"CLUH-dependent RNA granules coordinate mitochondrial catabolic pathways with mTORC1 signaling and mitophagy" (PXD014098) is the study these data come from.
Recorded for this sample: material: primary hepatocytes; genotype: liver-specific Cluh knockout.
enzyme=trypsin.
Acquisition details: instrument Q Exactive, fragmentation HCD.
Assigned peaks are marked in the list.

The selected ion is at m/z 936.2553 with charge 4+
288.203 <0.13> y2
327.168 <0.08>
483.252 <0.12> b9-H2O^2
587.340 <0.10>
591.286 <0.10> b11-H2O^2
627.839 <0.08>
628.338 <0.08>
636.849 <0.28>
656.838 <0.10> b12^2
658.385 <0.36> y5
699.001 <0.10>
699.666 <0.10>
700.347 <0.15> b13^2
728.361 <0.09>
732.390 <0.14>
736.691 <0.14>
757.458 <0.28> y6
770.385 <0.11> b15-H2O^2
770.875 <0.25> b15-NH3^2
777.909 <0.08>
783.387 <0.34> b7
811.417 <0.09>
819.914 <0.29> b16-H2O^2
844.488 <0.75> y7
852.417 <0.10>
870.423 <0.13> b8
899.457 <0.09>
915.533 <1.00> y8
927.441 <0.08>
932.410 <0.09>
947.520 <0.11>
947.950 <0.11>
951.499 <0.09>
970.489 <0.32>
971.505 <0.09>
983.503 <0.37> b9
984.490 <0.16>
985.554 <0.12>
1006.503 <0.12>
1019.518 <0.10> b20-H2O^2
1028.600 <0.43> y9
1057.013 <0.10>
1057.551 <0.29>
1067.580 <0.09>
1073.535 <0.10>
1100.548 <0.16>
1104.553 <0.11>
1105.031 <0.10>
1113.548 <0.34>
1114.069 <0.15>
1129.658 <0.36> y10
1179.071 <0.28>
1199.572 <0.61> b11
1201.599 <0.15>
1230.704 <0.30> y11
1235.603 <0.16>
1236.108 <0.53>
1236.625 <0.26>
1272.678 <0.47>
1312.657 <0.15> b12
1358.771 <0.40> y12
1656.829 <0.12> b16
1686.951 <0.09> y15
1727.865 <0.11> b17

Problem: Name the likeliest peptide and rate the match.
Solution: [Gln->pyro-Glu]-QLERMAASLSELSGTVAQTVTQVQTTLASVQELLR (prob. 90%)

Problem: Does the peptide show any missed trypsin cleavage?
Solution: The peptide has 1, after R4.

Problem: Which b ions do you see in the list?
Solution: b7, b8, b9, b11, b12, b13, b16 and b17.

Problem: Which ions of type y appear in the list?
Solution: y2, y5, y6, y7, y8, y9, y10, y11, y12 and y15.